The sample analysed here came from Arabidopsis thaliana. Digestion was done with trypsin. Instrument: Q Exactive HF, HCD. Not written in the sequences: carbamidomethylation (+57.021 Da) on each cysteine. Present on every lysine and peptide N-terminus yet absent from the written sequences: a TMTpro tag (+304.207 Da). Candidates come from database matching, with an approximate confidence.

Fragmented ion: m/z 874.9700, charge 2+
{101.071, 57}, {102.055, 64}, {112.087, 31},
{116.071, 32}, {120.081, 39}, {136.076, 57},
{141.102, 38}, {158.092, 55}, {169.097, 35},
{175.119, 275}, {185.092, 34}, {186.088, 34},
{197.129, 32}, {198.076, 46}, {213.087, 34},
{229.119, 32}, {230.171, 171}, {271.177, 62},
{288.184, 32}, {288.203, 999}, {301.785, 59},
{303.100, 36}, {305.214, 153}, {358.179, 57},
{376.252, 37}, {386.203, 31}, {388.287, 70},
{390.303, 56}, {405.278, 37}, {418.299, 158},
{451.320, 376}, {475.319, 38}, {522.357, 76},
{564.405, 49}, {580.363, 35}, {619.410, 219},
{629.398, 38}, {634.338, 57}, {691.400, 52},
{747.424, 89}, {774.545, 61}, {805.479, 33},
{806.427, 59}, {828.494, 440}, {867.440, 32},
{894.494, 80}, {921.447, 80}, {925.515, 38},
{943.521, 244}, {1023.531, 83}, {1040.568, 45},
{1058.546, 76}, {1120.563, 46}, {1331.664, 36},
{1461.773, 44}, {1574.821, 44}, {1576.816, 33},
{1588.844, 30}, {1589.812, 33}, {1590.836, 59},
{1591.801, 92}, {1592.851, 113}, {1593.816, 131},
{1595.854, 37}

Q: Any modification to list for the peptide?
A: Yes (deamidation on N6).

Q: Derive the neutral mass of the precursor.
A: In daltons, 1747.925, from (m/z − 1.00728) × 2.

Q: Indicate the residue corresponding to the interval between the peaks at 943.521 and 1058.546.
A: The separation is 115.025, consistent with aspartate (D) at residue mass 115.027.

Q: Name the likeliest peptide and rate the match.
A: LGTDDN[+0.9840]AQLLDIR (99%)

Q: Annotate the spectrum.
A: y1 at 175.12 | y2 at 288.20 | y5 at 629.40 | y7 at 828.49 | y8 at 943.52 | y9 at 1058.55 | b1 at 418.30 | b2 at 475.32 | b4 at 691.40 | b5 at 806.43 | b6 at 921.45 | b12 at 1574.82 | y1-NH3 at 158.09 | y2-NH3 at 271.18 | y3-NH3 at 386.20 | y8-H2O at 925.52 | a1 at 390.30 | int(LD) at 229.12 | Q immonium at 101.07 | R-NH3 immonium at 112.09 | cleaved tag at 305.21

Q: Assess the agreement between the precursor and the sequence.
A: Calculated m/z: 874.9711; error: -1.3 ppm.

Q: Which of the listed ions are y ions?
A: y1, y2, y5, y7, y8 and y9.